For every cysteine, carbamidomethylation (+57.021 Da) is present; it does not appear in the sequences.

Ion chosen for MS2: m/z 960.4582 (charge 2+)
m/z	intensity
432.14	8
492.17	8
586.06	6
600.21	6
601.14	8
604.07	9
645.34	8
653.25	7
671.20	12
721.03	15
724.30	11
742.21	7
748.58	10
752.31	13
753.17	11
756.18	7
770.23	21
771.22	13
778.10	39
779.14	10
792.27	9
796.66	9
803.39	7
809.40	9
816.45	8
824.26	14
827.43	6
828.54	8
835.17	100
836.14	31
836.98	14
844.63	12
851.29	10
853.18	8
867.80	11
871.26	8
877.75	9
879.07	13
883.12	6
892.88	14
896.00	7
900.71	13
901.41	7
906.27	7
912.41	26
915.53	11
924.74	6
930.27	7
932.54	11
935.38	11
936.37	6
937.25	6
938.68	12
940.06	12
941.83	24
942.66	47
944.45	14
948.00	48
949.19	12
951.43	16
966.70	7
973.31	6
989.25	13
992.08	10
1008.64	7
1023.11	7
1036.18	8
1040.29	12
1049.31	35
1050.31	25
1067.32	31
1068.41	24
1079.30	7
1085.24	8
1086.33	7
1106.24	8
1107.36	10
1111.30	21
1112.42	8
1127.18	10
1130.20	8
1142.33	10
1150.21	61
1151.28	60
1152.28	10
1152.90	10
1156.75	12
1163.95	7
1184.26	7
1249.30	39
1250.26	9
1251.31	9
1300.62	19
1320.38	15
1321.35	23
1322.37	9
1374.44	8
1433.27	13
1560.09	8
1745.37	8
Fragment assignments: 721.03 (y6) | 778.10 (y7 +G) | 835.17 (y8 +G) | 948.00 (y9 +L) | 1049.31 (y10 +T) | 1150.21 (y11 +T) | 1249.30 (y12 +V) | 1320.38 (y13 +A) | 1433.27 (y14 +L) | 600.21 (b6) | 671.20 (b7 +A) | 770.23 (b8 +V) | 871.26 (b9 +T) | 1085.24 (b11 +TL) | 1142.33 (b12 +G) | 930.27 (y9-H2O) | 653.25 (b7-H2O) | 752.31 (b8-H2O) | 853.18 (b9-H2O) | 1067.32 (b11-H2O) | 742.21 (a8) | 951.43 (parent-H2O^2) | 771.22 (b8 iso1) | 779.14 (y7 iso1) | 836.14 (y8 iso1) | 949.19 (y9 iso1) | 1050.31 (y10 iso1) | 1068.41 (b11-H2O iso1) | 1086.33 (b11 iso1) | 1250.26 (y12 iso1)
Match: GETQALAVTTLGGDDMGQR (near certain)
PTMs: none | Calculated mass: 1918.9055 Da | Share of listed intensity explained: 45% | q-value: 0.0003 | Protein: polyribonucleotide nucleotidyltransferase (KP509_07G039700, A0A8T2UBI6) | Location: 486-504 | Taxon: Ceratopteris richardii | Neutral mass: 1918.902 Da

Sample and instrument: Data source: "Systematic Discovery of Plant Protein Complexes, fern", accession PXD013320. Source organism: Ceratopteris richardii. Experimental condition: run type: fraction series; material: frond extract; extract: native extract, size exclusion chromatography. Peptides were produced with trypsin as the protease. Data acquired on Orbitrap Fusion. The fragment scans are low resolution (about ±0.5 m/z).